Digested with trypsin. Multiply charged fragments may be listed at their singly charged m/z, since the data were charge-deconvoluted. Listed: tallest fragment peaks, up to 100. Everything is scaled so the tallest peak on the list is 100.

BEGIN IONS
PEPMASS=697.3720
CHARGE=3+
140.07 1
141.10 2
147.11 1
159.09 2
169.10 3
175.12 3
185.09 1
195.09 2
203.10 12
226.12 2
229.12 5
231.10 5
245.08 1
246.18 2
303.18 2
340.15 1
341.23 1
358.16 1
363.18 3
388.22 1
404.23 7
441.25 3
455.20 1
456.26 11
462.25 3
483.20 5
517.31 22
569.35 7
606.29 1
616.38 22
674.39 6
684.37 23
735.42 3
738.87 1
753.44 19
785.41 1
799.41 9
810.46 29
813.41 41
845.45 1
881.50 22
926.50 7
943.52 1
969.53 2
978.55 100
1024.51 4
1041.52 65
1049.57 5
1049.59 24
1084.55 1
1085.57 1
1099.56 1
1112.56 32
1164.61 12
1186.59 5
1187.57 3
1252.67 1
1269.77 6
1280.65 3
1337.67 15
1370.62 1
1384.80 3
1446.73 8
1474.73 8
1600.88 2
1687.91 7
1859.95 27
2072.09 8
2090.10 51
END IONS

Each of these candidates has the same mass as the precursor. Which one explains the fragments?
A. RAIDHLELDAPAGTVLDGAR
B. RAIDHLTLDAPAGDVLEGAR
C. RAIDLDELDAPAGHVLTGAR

Selected: C, RAIDLDELDAPAGHVLTGAR. Matched b and y fragment ions: 4 for A, 6 for B and 23 for C.

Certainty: very high, 99%
Ion assignments:
141.10 internal-AP-CO
169.10 internal-AP
175.12 y1
195.09 internal-GH
226.12 internal-PAG
229.12 internal-ID
245.08 internal-DE
303.18 y3
340.15 internal-LDE-H2O
341.23 b3
358.16 internal-LDE
363.18 internal-PAGH
404.23 y4
441.25 y9++
456.26 b4
462.25 internal-PAGHV
517.31 y5
569.35 b5
616.38 y6
684.37 b6
753.44 y7
785.41 a7
810.46 y8
813.41 b7
881.50 y9
926.50 b8
978.55 y10
1041.52 b9
1049.59 y11
1112.56 b10
1164.61 y12
1280.65 b12
1337.67 b13
1446.73 a14
1474.73 b14
2090.10 precursor